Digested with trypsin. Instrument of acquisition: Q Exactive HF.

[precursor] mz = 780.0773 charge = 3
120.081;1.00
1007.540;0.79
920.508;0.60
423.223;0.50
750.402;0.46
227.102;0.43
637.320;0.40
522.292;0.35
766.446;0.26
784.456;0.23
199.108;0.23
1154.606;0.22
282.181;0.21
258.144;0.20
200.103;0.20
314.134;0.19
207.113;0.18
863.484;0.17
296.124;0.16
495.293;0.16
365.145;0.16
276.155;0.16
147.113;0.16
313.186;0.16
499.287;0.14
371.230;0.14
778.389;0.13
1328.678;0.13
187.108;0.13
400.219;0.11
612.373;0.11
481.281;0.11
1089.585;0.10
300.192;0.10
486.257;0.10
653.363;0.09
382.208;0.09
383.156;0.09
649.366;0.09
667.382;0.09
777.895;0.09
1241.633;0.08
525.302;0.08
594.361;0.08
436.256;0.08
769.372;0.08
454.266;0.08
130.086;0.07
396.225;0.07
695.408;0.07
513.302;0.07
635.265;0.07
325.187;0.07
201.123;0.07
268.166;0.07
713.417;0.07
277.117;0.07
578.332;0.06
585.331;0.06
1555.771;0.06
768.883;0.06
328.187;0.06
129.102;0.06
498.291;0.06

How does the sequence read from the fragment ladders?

The uncharged mass of the precursor at m/z 780.0773 (3+) is 2337.210 Da.

y series | from C-terminus | start H2O + H+ (19.018):
y1 147.113: +128.095 = K
y2 276.155: +129.042 = E
y3 423.223: +147.068 = F
y4 522.292: +99.069 = V
y5 637.320: +115.028 = D
y6 750.402: +113.082 = L/I
y7 863.484: +113.082 = L/I
y8 920.508: +57.024 = G
y9 1007.540: +87.032 = S
y10 1154.606: +147.066 = F
y11 1241.633: +87.027 = S
y12 1328.678: +87.045 = S
The gap from the last y ion to the whole peptide (MH+) is 1009.54, which corresponds to unidentified residues

b fragments, read from the N-terminus, starting with one proton (1.007):
b2 187.108: +186.101 = a gap that could be S + V
b3 300.192: +113.084 = L/I
b4 371.230: +71.038 = A
b5 499.287: +128.057 = Q
b6 612.373: +113.086 = L/I
b7 713.417: +101.044 = T
b8 784.456: +71.039 = A

From b 784.456, y 1328.678 and the neutral mass: 226.09 = a gap that could be E + P

Partial sequence: (186.101 Da)LAQLTA(226.09 Da)SSFSGLLDVFEK. L is written for L/I.

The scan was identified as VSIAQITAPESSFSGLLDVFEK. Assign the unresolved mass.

VS weighs 186.100, for the gap of 186.101.
PE weighs 226.095, for the gap of 226.09.
Whole peptide: calculated 2337.210 Da, measured 2337.210.

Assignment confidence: very strong, 99%
Peaks accounted for: 120.08: Imm-F, 1007.54: y9, 920.51: y8, 423.22: y3, 750.40: y6, 227.10: int PE, 637.32: y5, 522.29: y4, 766.45: b8-H2O, 784.46: b8, 199.11: int PE-CO, 1154.61: y10, 282.18: b3-H2O, 258.14: y2-H2O, 200.10: int AQ, 314.13: int PES, 863.48: y7, 296.12: int PES-H2O, 276.16: y2, 147.11: y1, 313.19: int IAQ, 499.29: b5, 371.23: b4, 1328.68: y12, 187.11: b2, 400.22: int SIAQ, 612.37: b6, 481.28: b5-H2O, 300.19: b3, 777.90: y14²⁺, 1241.63: y11, 594.36: b6-H2O, 769.37: y14-NH3²⁺, 130.09: y1-NH3, 695.41: b7-H2O, 635.27: int PESSFS, 201.12: int SI, 713.42: b7, 277.12: int FE, 768.88: y14-H2O²⁺, 328.19: int LDV, 129.10: y1-H2O